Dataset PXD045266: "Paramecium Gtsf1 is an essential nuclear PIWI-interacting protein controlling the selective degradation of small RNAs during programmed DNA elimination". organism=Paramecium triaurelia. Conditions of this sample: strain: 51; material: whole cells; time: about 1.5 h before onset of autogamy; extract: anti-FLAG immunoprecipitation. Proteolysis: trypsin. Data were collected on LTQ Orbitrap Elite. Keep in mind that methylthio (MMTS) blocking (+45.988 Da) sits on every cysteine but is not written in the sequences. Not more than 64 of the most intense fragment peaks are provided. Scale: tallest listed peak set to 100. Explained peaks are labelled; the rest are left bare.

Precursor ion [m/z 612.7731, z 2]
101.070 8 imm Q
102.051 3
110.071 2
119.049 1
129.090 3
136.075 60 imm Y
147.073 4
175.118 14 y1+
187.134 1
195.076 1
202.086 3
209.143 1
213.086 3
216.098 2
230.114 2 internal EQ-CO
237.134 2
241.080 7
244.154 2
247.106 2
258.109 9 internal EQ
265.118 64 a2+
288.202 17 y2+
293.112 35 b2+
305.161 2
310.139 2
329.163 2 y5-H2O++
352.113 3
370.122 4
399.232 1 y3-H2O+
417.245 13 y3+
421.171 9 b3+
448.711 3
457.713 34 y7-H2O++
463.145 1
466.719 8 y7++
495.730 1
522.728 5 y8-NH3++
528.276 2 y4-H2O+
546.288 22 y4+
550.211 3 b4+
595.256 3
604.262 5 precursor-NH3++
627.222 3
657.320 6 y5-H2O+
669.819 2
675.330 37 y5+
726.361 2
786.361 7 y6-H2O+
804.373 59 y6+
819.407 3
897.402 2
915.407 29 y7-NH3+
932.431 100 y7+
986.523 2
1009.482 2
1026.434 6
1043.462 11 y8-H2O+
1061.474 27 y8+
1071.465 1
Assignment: YEQEEEEIR [0.99]
Modifications: none
Calculated monoisotopic mass: 1223.5306 Da
Precursor mass error: +0.8 ppm
Intensity explained: 88%
Bond coverage: 8 of 8
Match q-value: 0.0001
Neutral mass: 1223.532 Da
Order not shown by the fragments: none